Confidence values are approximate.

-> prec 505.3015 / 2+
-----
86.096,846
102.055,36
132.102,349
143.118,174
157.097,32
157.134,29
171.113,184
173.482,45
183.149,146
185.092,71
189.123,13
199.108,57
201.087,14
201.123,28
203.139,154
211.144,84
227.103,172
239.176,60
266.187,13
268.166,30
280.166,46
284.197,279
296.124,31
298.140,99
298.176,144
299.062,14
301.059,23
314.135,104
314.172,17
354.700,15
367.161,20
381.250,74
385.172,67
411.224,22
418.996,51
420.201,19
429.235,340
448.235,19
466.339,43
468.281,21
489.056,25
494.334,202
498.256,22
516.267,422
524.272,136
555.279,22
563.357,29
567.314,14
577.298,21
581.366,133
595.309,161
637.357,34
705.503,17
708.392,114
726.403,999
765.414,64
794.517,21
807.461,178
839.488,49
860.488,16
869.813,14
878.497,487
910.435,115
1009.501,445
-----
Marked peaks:
ion	m/z
y1 +L	132.102
y2 +A	203.139
y4 +PE	429.235
y5 +S	516.267
y7 +PI	726.403
y8 +L	839.488
b2 +GL	171.113
b3 +L	284.197
b4 +P	381.250
b5 +I	494.334
b6 +S	581.366
b8 +PE	807.461
b9 +A	878.497
y3-H2O	314.172
y4-H2O	411.224
y5-H2O	498.256
y7-H2O	708.392
b3-H2O	266.187
b6-H2O	563.357
b9-H2O	860.488
a2	143.118
a5	466.339
int(SP-CO)	157.097
int(LP-CO)	183.149
int(SP)	185.092
int(PE-CO)	199.108
int(EA)	201.087
int(IS)	201.123
int(LP)	211.144
int(PE)	227.103
int(PIS-H2O)	280.166
int(SPE-H2O)	296.124
int(PEA)	298.140
int(PIS)	298.176
int(SPE)	314.135
int(SPEA)	385.172
int(PISPE)	524.272
int(PISPEA)	595.309
imm L/I	86.096
imm E	102.055
ID: GLLPISPEAL
Est. probability: 99%
Next best: -
Chemical formula: C47H80N10O14
Precursor error: +2.9 ppm
Bonds covered: 7 of 9
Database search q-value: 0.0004
Protein's organism: Homo sapiens
Measured neutral mass: 1008.588 Da
Stretches of unproven order: G1-L2, P7-E8

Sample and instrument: This one is from Homo sapiens. Enzyme field: none; sample not digested. These spectra were measured on Orbitrap Fusion.